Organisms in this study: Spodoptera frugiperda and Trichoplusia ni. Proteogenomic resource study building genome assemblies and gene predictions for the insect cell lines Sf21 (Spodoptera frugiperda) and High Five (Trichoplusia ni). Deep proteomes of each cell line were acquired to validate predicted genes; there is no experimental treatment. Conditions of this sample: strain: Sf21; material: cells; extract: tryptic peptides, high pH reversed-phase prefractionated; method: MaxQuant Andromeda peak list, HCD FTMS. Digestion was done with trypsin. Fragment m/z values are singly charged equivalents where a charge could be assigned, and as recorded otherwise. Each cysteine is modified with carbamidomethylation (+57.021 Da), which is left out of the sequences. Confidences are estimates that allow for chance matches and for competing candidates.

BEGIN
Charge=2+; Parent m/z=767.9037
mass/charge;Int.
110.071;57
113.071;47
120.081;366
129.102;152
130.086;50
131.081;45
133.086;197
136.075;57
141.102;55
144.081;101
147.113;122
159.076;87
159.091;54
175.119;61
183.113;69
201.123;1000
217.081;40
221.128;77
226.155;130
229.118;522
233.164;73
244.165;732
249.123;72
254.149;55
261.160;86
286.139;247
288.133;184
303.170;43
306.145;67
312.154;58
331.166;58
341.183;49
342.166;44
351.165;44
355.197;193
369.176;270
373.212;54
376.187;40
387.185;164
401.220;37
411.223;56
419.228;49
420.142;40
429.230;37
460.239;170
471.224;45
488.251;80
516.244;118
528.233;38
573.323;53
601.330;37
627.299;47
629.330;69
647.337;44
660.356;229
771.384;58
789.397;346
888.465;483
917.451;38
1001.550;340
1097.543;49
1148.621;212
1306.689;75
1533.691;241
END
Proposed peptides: {"DLGTFLVESLSEPK": 0.99}
Modified residues: none | Formula: C69H111N15O24 | Calculated mass: 1533.7926 Da | Intensity explained: 80% | Backbone bonds with an ion: 12 of 13 | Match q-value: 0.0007 | Measured neutral mass: 1533.793 Da
Fragment matches:
120.081 imm. F
129.102 y1-18
130.086 y1-17
131.081 GT-28 internal
147.113 y1
159.076 GT internal
201.123 a2
217.081 ES internal
221.128 TF-28 internal
226.155 y2-18
229.118 b2
233.164 FL-28 internal
244.165 y2
249.123 TF internal
261.160 FL internal
286.139 b3
288.133 GTF-18 internal
306.145 GTF internal
355.197 y3-18
369.176 b4-18
373.212 y3
387.185 b4
419.228 LGTF internal
429.230 LVES internal
460.239 y4
516.244 b5-18
573.323 y5
629.330 b6-18
647.337 b6
660.356 y6
771.384 y7-18
789.397 y7
888.465 y8
1001.550 y9
1148.621 y10
1306.689 y12